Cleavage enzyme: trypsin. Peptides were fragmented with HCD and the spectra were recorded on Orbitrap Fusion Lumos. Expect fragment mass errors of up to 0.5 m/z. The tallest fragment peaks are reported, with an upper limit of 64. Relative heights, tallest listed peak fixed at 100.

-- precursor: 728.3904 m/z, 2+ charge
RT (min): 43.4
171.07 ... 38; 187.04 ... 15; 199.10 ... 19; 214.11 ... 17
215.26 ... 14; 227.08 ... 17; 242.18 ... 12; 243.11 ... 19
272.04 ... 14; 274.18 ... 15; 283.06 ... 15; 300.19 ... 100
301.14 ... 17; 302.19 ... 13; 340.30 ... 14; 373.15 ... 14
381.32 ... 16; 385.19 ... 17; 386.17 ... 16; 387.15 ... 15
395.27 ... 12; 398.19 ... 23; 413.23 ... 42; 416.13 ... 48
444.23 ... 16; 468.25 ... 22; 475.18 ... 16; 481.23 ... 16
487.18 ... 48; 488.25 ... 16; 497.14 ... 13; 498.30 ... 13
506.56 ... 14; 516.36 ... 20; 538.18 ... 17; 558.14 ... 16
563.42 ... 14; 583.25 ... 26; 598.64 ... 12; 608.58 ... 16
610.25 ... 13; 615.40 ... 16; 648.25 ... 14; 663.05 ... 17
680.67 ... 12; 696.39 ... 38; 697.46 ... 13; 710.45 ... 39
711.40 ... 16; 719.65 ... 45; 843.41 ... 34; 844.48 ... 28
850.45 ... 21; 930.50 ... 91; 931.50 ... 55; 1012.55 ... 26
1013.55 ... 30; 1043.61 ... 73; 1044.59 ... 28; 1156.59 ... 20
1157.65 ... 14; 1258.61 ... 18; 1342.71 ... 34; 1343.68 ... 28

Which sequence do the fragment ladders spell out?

Precursor (2+) at m/z 728.3904: neutral mass 1454.766 Da.

y series read C-terminus first; origin at water plus a proton (19.018):
y(n) 381.32: +362.30 = an open gap
y(n) 468.25: +86.93 = S
y(n) 583.25: +115.00 = D
y(n) 696.39: +113.14 = L/I
y(n) 843.41: +147.02 = F
y(n) 930.50: +87.09 = S
y(n) 1043.61: +113.11 = L/I
y(n) 1156.59: +112.98 = L/I
y(n) 1342.71: +186.12 = tentatively W, or A + D, or E + G, or S + V, order unknown
Gap between the last y ion and the whole peptide (MH+): 113.06 = L/I

b ions: N-terminus first, starting mass one proton (1.007):
b2 171.07: +170.06 = tentatively A + V, or G + L/I, order unknown
b3 300.19: +129.12 = E
b4 413.23: +113.04 = L/I

From b 171.07, y 1342.71 and the neutral mass: 57.00 = G

So far the sequence reads LGELLSFLDS<362.30>, with masses in place of the unread parts. Read L as L or I.

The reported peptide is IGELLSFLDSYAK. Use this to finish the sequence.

Gap 362.30 -> YAK (362.195)
Its calculated mass is 1454.766 Da, and the precursor gives 1454.766.

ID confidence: almost certain, 99%
Peaks accounted for:
- b3, 300.19
- y8, 930.50
- y9, 1043.61
- y8 isotope, 931.50
- precursor-H2O^2+, 719.65
- b4, 413.23
- b2, 171.07
- y6, 696.39
- y7, 843.41
- y12, 1342.71
- y9 isotope, 1044.59
- y12 isotope, 1343.68
- y5, 583.25
- y4, 468.25
- y10, 1156.59
- a4, 385.19
- y3, 381.32
- y10 isotope, 1157.65
- y6 isotope, 697.46
- b4-H2O, 395.27